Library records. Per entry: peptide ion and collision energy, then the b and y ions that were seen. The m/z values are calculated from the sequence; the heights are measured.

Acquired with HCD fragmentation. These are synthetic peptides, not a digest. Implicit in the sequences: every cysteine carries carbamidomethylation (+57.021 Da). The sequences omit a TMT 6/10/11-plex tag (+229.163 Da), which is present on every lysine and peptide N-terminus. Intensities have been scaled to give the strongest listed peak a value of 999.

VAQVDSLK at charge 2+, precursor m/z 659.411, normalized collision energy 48
329.239 999 = b1, 376.276 619 = y1, 400.276 689 = b2, 489.360 150 = y2, 528.334 539 = b3, 576.392 410 = y3
627.403 90 = b4, 691.419 120 = y4, 742.430 270 = b5, 790.487 60 = y5, 829.462 80 = b6, 918.546 20 = y6
942.546 10 = b7, 989.583 50 = y7

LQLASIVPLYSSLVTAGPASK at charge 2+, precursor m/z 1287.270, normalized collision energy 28
584.397 91 = b3, 631.398 91 = y4, 655.434 182 = b4, 688.419 272 = y5, 742.466 91 = b5, 759.456 91 = y6
855.550 363 = b6, 860.504 272 = y7, 954.619 999 = b7, 1246.720 91 = y11, 1619.921 454 = y14

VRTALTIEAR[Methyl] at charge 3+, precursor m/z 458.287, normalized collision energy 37
189.135 460 = y1, 243.174 190 = b2++, 251.653 20 = y4++, 260.172 999 = y2, 293.697 70 = b3++, 302.177 20 = y5++
329.216 40 = b4++, 329.239 40 = b1, 385.758 80 = b5++, 389.214 320 = y3, 436.282 310 = b6++, 492.824 220 = b7++
502.298 310 = y4, 522.812 30 = y9++, 557.345 669 = b8++, 592.864 120 = b9++, 603.346 519 = y5, 716.430 160 = y6
770.509 30 = b5, 787.467 100 = y7, 871.556 110 = b6, 888.515 80 = y8, 984.640 30 = b7, 1113.683 20 = b8

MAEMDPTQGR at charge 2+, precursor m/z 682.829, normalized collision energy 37
175.119 120 = y1, 232.140 30 = y2, 360.199 20 = y3, 361.211 120 = b1, 432.248 60 = b2, 558.299 999 = y5
561.290 170 = b3, 692.331 70 = b4, 804.367 20 = y7, 807.358 509 = b5, 933.409 10 = y8, 1004.447 40 = y9
1005.458 40 = b7, 1190.538 20 = b9

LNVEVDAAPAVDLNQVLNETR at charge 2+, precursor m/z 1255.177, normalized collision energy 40
175.119 270 = y1, 276.167 300 = y2, 343.254 529 = b1, 405.209 60 = y3, 457.297 929 = b2, 519.252 80 = y4
556.366 430 = b3, 632.336 90 = y5, 685.408 759 = b4, 731.405 70 = y6, 784.477 200 = b5, 859.463 70 = y7
899.504 999 = b6, 970.541 490 = b7, 973.506 80 = y8, 1041.578 509 = b8, 1086.590 809 = y9, 1201.617 120 = y10
1209.668 50 = b10, 1300.686 50 = y11, 1308.736 20 = b11, 1371.723 40 = y12, 1423.763 40 = b12, 1468.775 450 = y13
1539.812 130 = y14, 1610.850 380 = y15, 1725.877 110 = y16, 1824.945 70 = y17, 1953.988 40 = y18

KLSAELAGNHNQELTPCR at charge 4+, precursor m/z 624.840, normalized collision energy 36
175.119 400 = y1, 294.218 80 = b1++, 350.760 40 = b2++, 394.276 120 = b3++, 429.794 80 = b4++, 432.202 400 = y3
493.961 200 = b10+++, 494.316 639 = b5++, 531.975 400 = b11+++, 533.250 320 = y4, 550.858 440 = b6++, 574.661 200 = b12+++
577.772 80 = y9++, 586.376 320 = b7++, 614.887 639 = b8++, 617.676 160 = b13+++, 646.334 480 = y5, 671.908 999 = b9++
740.438 120 = b10++, 774.747 80 = b17+++, 775.377 480 = y6, 861.489 40 = b12++, 903.435 400 = y7, 987.624 40 = b5
1017.478 360 = y8, 1342.809 40 = b9

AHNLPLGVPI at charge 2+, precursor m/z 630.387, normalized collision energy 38
229.155 999 = y2, 301.207 30 = b1, 381.727 90 = b5++, 438.266 150 = b2, 466.779 110 = b7++, 552.309 270 = b3
665.393 549 = b4, 762.446 20 = b5, 875.530 30 = b6, 932.552 200 = b7, 1031.620 80 = b8

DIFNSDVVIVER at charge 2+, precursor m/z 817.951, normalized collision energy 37
175.119 999 = y1, 304.162 100 = y2, 345.197 969 = b1, 458.281 480 = b2, 516.314 110 = y4, 605.350 240 = b3
714.451 609 = y6, 719.393 110 = b4, 829.478 90 = y7, 916.510 699 = y8, 921.452 629 = b6, 1020.520 450 = b7
1030.553 110 = y9, 1119.588 370 = b8, 1177.621 290 = y10, 1290.705 350 = y11

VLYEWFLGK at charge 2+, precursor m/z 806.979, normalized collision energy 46
329.239 999 = b1, 376.276 160 = y1, 433.297 350 = y2, 442.323 619 = b2, 546.381 210 = y3, 605.386 310 = b3
693.450 130 = y4, 734.429 460 = b4, 879.529 50 = y5, 920.508 80 = b5, 1008.572 20 = y6, 1067.576 20 = b6
1171.635 10 = y7

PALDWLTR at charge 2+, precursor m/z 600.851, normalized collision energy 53
175.119 909 = y1, 276.167 190 = y2, 327.223 100 = b1, 389.251 90 = y3, 398.260 569 = b2, 511.344 220 = b3
575.330 480 = y4, 626.371 999 = b4, 690.357 20 = y5, 812.450 30 = b5, 874.478 10 = y7

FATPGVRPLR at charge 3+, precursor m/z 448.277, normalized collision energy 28
175.119 15 = y1, 193.132 1 = y3++, 271.182 1 = y4++, 288.203 1 = y2, 320.716 1 = y5++, 377.239 4 = b1
385.256 11 = y3, 397.753 6 = y7++, 448.276 999 = b2, 479.787 5 = b7++, 483.796 5 = y9++, 528.314 1 = b8++
549.323 13 = b3, 584.856 7 = b9++, 703.398 3 = b5, 794.500 1 = y7, 802.466 1 = b6